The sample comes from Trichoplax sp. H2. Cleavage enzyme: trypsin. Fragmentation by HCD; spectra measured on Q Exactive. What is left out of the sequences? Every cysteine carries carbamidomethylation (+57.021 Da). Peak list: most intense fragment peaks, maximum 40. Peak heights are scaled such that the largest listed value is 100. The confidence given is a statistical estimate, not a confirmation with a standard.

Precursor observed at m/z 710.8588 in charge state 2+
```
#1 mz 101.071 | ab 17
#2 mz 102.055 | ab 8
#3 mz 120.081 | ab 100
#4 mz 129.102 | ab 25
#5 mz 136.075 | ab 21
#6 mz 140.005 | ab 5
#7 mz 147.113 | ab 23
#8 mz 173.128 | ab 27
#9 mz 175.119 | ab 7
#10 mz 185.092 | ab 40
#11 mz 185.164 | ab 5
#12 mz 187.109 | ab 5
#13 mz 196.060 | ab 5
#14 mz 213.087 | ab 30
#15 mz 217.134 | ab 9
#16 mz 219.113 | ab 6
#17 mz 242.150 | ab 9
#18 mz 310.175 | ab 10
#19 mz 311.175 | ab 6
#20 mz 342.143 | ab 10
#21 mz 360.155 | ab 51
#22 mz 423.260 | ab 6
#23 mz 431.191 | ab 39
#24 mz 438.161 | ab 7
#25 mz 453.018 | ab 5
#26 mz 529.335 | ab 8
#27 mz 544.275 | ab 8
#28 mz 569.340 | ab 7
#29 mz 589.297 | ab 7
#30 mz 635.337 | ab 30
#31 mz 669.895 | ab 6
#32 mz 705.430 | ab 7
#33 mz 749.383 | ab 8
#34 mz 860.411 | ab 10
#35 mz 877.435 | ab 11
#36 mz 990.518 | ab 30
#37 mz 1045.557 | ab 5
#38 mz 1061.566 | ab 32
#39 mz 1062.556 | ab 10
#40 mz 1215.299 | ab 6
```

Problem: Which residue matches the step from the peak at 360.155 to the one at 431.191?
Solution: They sit 71.036 apart, and that matches alanine (A) (residue mass 71.037).

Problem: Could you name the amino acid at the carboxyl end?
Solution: Lysine, symbol K.

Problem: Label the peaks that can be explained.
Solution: y1 at 147.113 | y2 at 310.175 | y3 at 423.260 | y5 at 635.337 | y6 at 749.383 | y7 at 877.435 | y8 at 990.518 | y9 at 1061.566 | b2 at 213.087 | b3 at 360.155 | b4 at 431.191 | b5 at 544.275 | y1-H2O at 129.102 | y7-NH3 at 860.411 | b3-H2O at 342.143 | a2 at 185.092 | internal FA at 219.113 | internal LQ at 242.150 | imm Q at 101.071 | imm F at 120.081 | imm Y at 136.075

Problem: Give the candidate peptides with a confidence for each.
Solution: DPFALQNPDIYK, probability 99%